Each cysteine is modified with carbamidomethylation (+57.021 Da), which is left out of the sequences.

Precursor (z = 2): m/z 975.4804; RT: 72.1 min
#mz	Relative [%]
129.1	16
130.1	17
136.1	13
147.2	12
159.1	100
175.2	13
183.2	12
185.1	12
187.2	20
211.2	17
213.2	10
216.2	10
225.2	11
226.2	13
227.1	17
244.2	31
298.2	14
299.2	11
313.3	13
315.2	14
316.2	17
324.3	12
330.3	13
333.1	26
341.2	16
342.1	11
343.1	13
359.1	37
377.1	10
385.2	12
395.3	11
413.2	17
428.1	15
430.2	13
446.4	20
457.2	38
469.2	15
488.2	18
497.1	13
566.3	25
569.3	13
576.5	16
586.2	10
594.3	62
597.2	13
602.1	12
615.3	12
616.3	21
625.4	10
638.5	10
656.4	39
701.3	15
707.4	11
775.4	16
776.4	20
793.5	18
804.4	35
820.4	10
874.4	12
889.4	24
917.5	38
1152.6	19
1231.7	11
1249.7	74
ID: DGWENVPPFDHPLIWK
Posterior probability: 0.99
Not ruled out: nothing close
Mods: none
Chemical formula: C94H128N22O24
Monoisotopic mass: 1948.9472 Da
Error: -0.5 ppm
Matched intensity: 43%
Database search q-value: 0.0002
Protein's organism: Homo sapiens
Observed mass: 1948.946 Da
Residues the ladder does not order: D1-G2, P8-D10, P12-L13
Marked peaks:
mz,ion
147.2,y1
333.1,y2
446.4,y3
656.4,y5
793.5,y6
1152.6,y9
1249.7,y10
625.4,y10^2
889.4,y14^2
359.1,b3
488.2,b4
602.1,b5
701.3,b6
129.1,y1-H2O
130.1,y1-NH3
315.2,y2-H2O
316.2,y2-NH3
775.4,y6-H2O
1231.7,y10-H2O
341.2,b3-H2O
159.1,imm. W

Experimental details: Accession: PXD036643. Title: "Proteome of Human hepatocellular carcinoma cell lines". Sample: Homo sapiens. Experimental condition: run type: fraction series; strain: HCCLM3; material: cultured cells; health: hepatocellular carcinoma; medium: DMEM with 10% fetal bovine serum; extract: whole-cell lysate tryptic peptides, high-pH reversed-phase fractionated; fraction: 5. Proteins were digested with trypsin. Instrument used: Q Exactive HF. Fragmentation used: HCD. Fragment m/z values are accurate only to about 0.5.